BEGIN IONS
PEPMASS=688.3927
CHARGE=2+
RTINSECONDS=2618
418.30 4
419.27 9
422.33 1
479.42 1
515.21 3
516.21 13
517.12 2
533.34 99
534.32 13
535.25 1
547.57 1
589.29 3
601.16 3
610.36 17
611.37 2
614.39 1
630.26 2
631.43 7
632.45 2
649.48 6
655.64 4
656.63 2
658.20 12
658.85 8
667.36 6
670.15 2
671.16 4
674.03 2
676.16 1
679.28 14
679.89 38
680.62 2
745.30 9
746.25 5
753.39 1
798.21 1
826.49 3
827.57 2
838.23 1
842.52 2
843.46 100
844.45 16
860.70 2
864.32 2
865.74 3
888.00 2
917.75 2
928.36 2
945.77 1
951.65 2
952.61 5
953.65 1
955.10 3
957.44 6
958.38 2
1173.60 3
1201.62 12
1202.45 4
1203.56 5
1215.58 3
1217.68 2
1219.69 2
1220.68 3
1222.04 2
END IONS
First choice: [+304.2071]-IGRPDNPFR - 95%
Modified residues: a TMTpro tag on the N-terminus | Chemical formula: C55[13C]7H99N17[15N]2O16 | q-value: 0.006 | Protein: ALK tyrosine kinase receptor (ALK, Q9UM73) | Position in protein: 393-401 | Organism: Homo sapiens
Ion assignments:
* 418.30 = b1
* 419.27 = y3
* 515.21 = y4-H2O
* 516.21 = y4-NH3
* 517.12 = y4-NH3 isotope
* 533.34 = y4
* 534.32 = y4 isotope
* 631.43 = b3
* 632.45 = b3 isotope
* 679.28 = precursor-H2O^2+
* 745.30 = y6
* 746.25 = y6 isotope
* 826.49 = b5-NH3
* 827.57 = b5-NH3 isotope
* 843.46 = b5
* 844.45 = b5 isotope
* 957.44 = b6
* 958.38 = b6 isotope
* 1201.62 = b8
* 1202.45 = b8 isotope

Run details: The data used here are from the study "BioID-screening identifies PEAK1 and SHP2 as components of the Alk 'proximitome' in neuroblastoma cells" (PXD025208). The material is from Homo sapiens. Sample details: strain: neuroblastoma cell line expressing inducible ALK-BirA*; material: cells; extract: streptavidin pull-down of biotinylated proteins. Digest: trypsin. Fragmentation: CID; instrument: Orbitrap Fusion Lumos. Fragments were measured at unit resolution, so match them within 0.5 m/z.